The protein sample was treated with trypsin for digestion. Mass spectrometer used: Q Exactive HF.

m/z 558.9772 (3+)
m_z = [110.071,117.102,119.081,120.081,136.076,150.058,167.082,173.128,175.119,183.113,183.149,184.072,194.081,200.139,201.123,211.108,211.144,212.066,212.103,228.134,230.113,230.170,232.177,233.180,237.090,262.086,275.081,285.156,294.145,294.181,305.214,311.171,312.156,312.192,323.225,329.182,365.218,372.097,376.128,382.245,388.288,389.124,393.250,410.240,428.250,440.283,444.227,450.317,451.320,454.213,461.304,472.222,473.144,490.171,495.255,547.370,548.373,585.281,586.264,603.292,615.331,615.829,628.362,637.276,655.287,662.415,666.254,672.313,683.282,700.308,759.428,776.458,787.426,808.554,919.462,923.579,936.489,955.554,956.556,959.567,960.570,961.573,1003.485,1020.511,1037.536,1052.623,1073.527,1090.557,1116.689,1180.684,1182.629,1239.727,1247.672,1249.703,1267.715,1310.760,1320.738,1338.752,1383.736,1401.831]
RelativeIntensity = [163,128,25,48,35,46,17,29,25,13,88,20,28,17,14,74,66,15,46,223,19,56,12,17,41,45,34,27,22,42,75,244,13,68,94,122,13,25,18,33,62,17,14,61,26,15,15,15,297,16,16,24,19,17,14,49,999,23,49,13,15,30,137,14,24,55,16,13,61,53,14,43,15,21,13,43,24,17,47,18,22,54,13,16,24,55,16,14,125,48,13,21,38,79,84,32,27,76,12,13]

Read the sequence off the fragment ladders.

The precursor sits at m/z 558.9772 with charge 3+, so the neutral mass is 1673.910 Da.

Reading from the C-terminal end, the y series starts at water plus a proton (19.018):
y1 451.320: +432.302 = K(+304.21)
y2 548.373: +97.053 = P
y3 662.415: +114.042 = N
y4 776.458: +114.043 = N
y5 936.489: +160.031 = C(+57.02)
y6 1037.536: +101.047 = T
y8 1247.672: +210.136 = a mass that would fit L/I + P
Final y -> MH+: 427.25 = a gap (residues unknown)

From the N-terminus, the b series, with one proton (1.007) as its origin:
b2 228.134: +227.127 = a mass that would fit A + R, or L/I + N, or Q + V
b3 329.182: +101.048 = T
b4 428.250: +99.068 = V

Sequence with mass gaps: {227.127}TV{210.136}TC[Carbamidomethyl]NNPK[TMTpro].

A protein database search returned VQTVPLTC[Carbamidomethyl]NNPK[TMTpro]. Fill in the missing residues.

The gap of 227.127 is VQ, calculated 227.127.
The gap of 210.136 is PL, calculated 210.137.
Calculated mass 1673.910 Da; observed 1673.910 Da.

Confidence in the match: very strong, 99%
Marked peaks:
ion	m/z
y1	451.320
y2	548.373
y3	662.415
y4	776.458
y5	936.489
y6	1037.536
y8	1247.672
b2	228.134
b3	329.182
b4	428.250
y4-NH3	759.428
y5-NH3	919.462
y6-NH3	1020.511
y8-H2O 2+	615.331
y8-NH3 2+	615.829
b2-NH3	211.108
b3-H2O	311.171
b3-NH3	312.156
b4-H2O	410.240
a2	200.139
TV-CO internal	173.128
TV-H2O internal	183.113
PL-CO internal	183.149
TV internal	201.123
PL internal	211.144
NP internal	212.103
QT internal	230.113
TC[Carbamidomethyl] internal	262.086
C[Carbamidomethyl]N internal	275.081
PLT-H2O internal	294.181
PLT internal	312.192
TC[Carbamidomethyl]N internal	376.128
C[Carbamidomethyl]NN internal	389.124
PLTC[Carbamidomethyl] internal	472.222
TC[Carbamidomethyl]NN internal	490.171
PLTC[Carbamidomethyl]N internal	586.264
PLTC[Carbamidomethyl]NN internal	700.308
intact tag	305.214